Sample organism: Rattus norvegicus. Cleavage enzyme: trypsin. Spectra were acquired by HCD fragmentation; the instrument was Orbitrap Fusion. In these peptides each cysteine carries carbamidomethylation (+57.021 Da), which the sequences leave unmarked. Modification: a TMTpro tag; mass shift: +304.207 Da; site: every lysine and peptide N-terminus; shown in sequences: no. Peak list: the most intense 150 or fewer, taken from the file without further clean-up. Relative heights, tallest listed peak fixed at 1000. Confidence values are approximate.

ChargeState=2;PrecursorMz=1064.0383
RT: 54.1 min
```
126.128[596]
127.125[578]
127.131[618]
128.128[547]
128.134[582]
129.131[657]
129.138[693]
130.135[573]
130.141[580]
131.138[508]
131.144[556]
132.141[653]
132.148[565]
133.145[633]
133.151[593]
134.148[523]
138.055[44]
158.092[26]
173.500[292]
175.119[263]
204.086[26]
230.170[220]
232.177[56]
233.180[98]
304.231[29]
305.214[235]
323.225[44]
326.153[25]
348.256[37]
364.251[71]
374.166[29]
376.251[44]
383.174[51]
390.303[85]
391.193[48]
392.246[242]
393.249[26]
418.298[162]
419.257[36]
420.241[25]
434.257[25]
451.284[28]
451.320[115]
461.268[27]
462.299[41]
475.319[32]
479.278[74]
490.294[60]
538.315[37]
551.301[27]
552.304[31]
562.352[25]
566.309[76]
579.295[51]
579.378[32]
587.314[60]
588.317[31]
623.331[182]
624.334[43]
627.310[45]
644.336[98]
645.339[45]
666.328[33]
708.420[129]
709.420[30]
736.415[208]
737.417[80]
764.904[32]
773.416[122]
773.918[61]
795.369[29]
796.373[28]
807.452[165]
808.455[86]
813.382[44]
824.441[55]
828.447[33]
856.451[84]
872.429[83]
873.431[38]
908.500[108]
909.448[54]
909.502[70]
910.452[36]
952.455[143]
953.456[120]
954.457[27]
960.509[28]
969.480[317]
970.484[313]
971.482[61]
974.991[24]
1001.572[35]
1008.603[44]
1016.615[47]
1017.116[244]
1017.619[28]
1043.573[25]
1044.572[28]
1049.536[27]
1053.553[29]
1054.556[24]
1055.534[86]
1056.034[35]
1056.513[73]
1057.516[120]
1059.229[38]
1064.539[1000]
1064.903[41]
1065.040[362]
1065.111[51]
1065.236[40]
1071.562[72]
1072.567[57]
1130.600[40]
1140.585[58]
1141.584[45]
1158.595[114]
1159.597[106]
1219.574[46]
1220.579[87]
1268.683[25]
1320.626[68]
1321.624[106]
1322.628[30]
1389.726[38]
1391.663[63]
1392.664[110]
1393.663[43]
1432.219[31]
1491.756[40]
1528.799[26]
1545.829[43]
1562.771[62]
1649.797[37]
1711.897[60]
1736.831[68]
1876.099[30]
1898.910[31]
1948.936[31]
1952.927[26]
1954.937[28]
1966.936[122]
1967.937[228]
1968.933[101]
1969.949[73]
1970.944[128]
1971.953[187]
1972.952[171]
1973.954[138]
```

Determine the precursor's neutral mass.
Result 2126.062 Da; calc: (m/z − 1.00728) × 2.

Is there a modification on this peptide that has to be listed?
No, none.

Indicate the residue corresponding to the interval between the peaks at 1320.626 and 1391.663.
For a gap of 71.037, the match is alanine (A), with residue mass 71.037.

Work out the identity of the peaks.
ion	m/z
y1+	175.119
y3+	391.193
y5+	587.314
y6+	644.336
y8+	872.429
y9+	969.480
y10+	1056.513
y11+	1219.574
y12+	1320.626
y13+	1391.663
b1+	392.246
b2+	479.278
b3+	566.309
b4+	623.331
b5+	736.415
b6+	807.452
b7+	908.500
b8+	1071.562
b9+	1158.595
y1-NH3+	158.092
y3-NH3+	374.166
y6-NH3+	627.310
y9-NH3+	952.455
b2-H2O+	461.268
b8-H2O+	1053.553
b9-H2O+	1140.585
a1+	364.251
a2+	451.284
a3+	538.315
a5+	708.420
a8+	1043.573
a9+	1130.600
precursor-NH3++	1055.534
int. PPM	326.153
int. PPMG	383.174
int. PPMGPV	579.295
intact tag	305.214
reporter ion	126.128
reporter ion	127.125
reporter ion	127.131
reporter ion	128.128
reporter ion	128.134
reporter ion	129.131
reporter ion	129.138
reporter ion	130.135
reporter ion	130.141
reporter ion	131.138
reporter ion	131.144
reporter ion	132.141
reporter ion	132.148
reporter ion	133.145
reporter ion	133.151
reporter ion	134.148
b1+ isotope	393.249
y5+ isotope	588.317
b4+ isotope	624.334
y6+ isotope	645.339
a5+ isotope	709.420
b5+ isotope	737.417
b6+ isotope	808.455
y8+ isotope	873.431
b7+ isotope	909.502
y9-NH3+ isotope	953.456
y9-NH3+ 2nd isotope	954.457
y9+ isotope	970.484
y9+ 2nd isotope	971.482
a8+ isotope	1044.572
b8-H2O+ isotope	1054.556
precursor-NH3++ isotope	1056.034
b8+ isotope	1072.567
b9-H2O+ isotope	1141.584
b9+ isotope	1159.597
y12+ isotope	1321.624
y12+ 2nd isotope	1322.628

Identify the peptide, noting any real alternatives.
{"SSSGLATYSPPMGPVSER": "99%"}

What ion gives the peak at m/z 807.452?
For m/z 807.452, the assignment is b6+: the first 6 residues (SSSGLA), charge 1+.

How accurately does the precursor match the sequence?
The deviation from the calculated m/z of 1064.0392 is -0.9 ppm.

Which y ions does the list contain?
y1, y3, y5, y6, y8, y9, y10, y11, y12 and y13.

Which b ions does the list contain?
b1, b2, b3, b4, b5, b6, b7, b8 and b9.